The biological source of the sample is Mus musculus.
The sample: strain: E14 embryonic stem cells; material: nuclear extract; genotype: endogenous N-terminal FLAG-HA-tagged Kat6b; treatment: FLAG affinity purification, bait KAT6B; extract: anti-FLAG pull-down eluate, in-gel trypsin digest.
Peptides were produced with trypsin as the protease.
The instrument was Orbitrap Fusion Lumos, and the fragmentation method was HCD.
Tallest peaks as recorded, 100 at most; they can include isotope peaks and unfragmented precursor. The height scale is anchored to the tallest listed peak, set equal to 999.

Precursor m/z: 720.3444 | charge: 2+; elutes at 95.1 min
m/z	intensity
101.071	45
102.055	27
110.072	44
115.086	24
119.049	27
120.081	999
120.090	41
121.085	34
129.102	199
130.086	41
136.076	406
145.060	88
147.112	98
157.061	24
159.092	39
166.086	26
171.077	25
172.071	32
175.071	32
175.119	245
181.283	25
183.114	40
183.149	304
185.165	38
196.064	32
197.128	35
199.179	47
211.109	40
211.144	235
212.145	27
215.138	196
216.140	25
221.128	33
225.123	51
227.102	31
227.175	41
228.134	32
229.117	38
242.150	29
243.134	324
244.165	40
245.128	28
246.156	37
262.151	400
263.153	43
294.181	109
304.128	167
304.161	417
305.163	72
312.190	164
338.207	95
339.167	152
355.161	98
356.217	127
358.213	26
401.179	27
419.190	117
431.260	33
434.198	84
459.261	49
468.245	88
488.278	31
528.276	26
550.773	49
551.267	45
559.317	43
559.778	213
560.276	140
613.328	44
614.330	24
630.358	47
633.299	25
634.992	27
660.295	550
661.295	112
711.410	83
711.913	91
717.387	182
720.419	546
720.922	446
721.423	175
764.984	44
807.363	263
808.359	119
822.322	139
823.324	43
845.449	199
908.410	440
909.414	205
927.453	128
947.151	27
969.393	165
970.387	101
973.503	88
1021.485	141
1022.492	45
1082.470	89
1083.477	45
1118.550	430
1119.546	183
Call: SSFPLTFPEGDSR
Assignment confidence: confident, 99%
Molecular formula: C64H94N16O22; Monoisotopic mass: 1438.6729 Da; Precursor error: +1.0 ppm; Share of listed intensity explained: 52%; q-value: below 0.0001; Protein: Bromodomain adjacent to zinc finger domain protein 2A (Baz2a, Q91YE5); Protein positions: 1733-1745; Protein's organism: Mus musculus; Measured neutral mass: 1438.674 Da
Peaks accounted for: 102.055 = imm E, 120.081 = imm F, 121.085 = imm F isotope, 157.061 = b2-H2O+, 175.071 = b2+, 175.119 = y1+, 183.149 = internal PL-CO, 197.128 = internal LT-H2O, 211.144 = internal PL, 212.145 = internal PL isotope, 215.138 = internal LT, 216.140 = internal LT isotope, 227.102 = internal PE, 245.128 = y2-NH3+, 262.151 = y2+, 263.153 = y2+ isotope, 294.181 = internal PLT-H2O, 304.128 = b3-H2O+, 312.190 = internal PLT, 358.213 = internal FPL, 401.179 = b4-H2O+, 419.190 = b4+, 434.198 = y4+, 459.261 = internal FPLT, 550.773 = y10-H2O++, 551.267 = y10-NH3++, 559.778 = y10++, 560.276 = y10++ isotope, 660.295 = y6+, 661.295 = y6+ isotope, 807.363 = y7+, 808.359 = y7+ isotope, 908.410 = y8+, 909.414 = y8+ isotope, 1021.485 = y9+, 1022.492 = y9+ isotope, 1118.550 = y10+, 1119.546 = y10+ isotope